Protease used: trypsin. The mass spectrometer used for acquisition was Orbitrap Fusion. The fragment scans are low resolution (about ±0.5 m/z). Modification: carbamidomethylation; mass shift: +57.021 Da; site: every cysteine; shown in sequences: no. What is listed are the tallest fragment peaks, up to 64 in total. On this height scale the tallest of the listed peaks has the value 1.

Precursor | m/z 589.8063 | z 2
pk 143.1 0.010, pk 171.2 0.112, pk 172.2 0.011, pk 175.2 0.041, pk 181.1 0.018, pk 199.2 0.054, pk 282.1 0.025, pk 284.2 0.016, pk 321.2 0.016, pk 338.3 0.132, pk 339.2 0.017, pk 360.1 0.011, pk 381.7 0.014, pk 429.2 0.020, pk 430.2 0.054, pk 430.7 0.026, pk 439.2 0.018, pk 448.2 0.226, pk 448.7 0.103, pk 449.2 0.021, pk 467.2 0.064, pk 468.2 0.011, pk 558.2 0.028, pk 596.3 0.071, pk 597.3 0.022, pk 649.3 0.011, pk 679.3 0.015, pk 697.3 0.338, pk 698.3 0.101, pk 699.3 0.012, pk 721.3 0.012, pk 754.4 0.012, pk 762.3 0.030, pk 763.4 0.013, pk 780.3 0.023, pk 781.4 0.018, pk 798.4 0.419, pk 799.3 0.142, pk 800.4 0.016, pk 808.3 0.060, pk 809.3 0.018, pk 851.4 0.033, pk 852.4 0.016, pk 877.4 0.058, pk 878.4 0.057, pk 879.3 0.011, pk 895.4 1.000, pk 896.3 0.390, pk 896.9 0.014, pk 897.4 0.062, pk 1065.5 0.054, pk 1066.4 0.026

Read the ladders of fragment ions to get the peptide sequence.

From precursor m/z 589.8063 and charge 2+, the neutral mass comes to 1177.598 Da.

y ions read from the C-terminal end; the starting point is water plus a proton (19.018):
y1 175.2: +156.2 = R
y2 338.3: +163.1 = Y
y3 467.2: +128.9 = E
y4 596.3: +129.1 = E
y5 697.3: +101.0 = T
y6 798.4: +101.1 = T
y7 895.4: +97.0 = P
y9 1065.5: +170.1 = a mass that would fit A + V, or G + L/I
Beyond the last y ion, up to the whole peptide (MH+): 113.1 = L/I

Reading, N- to C-terminus: L(170.1 Da)PTTEEYR (unresolved stretches are given as masses). Read L as L or I.

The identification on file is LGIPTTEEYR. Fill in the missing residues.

170.1 = GI (calculated 170.106)
Its calculated mass is 1177.598 Da, and the precursor gives 1177.598.

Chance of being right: 99%
Peaks accounted for: b2 = 171.2, y1 = 175.2, y2 = 338.3, y7^2+ = 448.2, y3 = 467.2, y3 iso1 = 468.2, y4 = 596.3, y4 iso1 = 597.3, y5 = 697.3, y5 iso1 = 698.3, y6-H2O = 780.3, y6 = 798.4, y6 iso1 = 799.3, y7-H2O = 877.4, y7 = 895.4, y7 iso1 = 896.3, y9 = 1065.5, y9 iso1 = 1066.4